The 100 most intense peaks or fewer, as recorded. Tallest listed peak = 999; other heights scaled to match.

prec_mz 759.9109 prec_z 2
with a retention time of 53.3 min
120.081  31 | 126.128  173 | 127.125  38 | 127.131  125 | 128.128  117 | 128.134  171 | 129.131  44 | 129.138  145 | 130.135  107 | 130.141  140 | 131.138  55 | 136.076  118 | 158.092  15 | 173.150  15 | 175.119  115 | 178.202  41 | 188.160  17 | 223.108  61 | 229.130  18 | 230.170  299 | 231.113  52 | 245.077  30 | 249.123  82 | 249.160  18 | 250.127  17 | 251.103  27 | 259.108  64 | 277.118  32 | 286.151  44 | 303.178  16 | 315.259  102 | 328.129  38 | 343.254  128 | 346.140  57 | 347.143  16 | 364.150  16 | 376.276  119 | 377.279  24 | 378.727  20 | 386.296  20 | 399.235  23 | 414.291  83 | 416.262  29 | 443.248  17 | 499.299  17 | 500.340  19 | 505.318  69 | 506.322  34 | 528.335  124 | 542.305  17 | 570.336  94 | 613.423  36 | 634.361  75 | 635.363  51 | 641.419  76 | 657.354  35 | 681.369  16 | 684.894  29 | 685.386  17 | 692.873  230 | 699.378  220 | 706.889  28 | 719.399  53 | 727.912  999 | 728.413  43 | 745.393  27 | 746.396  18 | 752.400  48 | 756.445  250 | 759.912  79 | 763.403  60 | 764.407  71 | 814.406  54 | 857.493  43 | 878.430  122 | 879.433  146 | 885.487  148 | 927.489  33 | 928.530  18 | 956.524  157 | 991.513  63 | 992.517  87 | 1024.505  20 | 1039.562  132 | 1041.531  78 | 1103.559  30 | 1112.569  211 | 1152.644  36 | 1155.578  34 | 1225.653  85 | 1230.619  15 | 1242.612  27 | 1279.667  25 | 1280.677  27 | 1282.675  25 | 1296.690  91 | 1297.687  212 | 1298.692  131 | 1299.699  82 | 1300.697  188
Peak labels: 126.128 reporter, 127.125 reporter, 127.131 reporter, 128.128 reporter, 128.134 reporter, 129.131 reporter, 129.138 reporter, 130.135 reporter, 130.141 reporter, 131.138 reporter, 158.092 y1-NH3, 175.119 y1, 230.170 cleaved tag, 286.151 y2-NH3, 303.178 y2, 315.259 a1, 343.254 b1, 386.296 a2, 399.235 y3-NH3, 414.291 b2, 416.262 y3, 499.299 y4-CH4SO, 500.340 a3, 528.335 b3, 570.336 y5-CH4SO, 613.423 a4, 641.419 b4, 699.378 y6-CH4SO, 727.912 prec-CH4SO^2, 728.413 prec-CH4SO^2 M+1, 756.445 b5, 759.912 prec^2, 814.406 y7-CH4SO, 857.493 a6, 885.487 b6, 927.489 y8-CH4SO, 928.530 a7, 956.524 b7, 1039.562 b8-CH4SO, 1041.531 y9-CH4SO, 1103.559 b8, 1112.569 y10-CH4SO, 1152.644 b9-CH4SO
Putative IDs:
#1 [+229.1629]-LANIDEAM[+15.9949]LQR (very strong, 99%)
PTMs: a TMT 6/10/11-plex tag on the N-terminus and oxidation on M8; Elemental formula: C61[13C]4H112N17[15N]O21S; Theoretical neutral mass: 1517.8075 Da; Intensity explained: 60%; Protein match: Arginine--tRNA ligase, cytoplasmic (Rars1, Q9D0I9); Protein positions: 547-557; Observed mass: 1517.807 Da

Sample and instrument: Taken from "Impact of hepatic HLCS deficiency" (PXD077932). The sample under study is from Mus musculus. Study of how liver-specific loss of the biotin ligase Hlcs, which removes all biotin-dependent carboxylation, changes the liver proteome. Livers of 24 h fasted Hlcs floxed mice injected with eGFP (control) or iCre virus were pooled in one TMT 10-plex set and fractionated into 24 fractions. Sample conditions: run type: fraction series; material: liver; genotype: Hlcs floxed; time: 24 h fasted; tmt mix: eGFP-injected control and iCre-injected Hlcs liver knockout; fraction: 15. Proteins were proteolysed with trypsin. Setup: Orbitrap Fusion Lumos, HCD.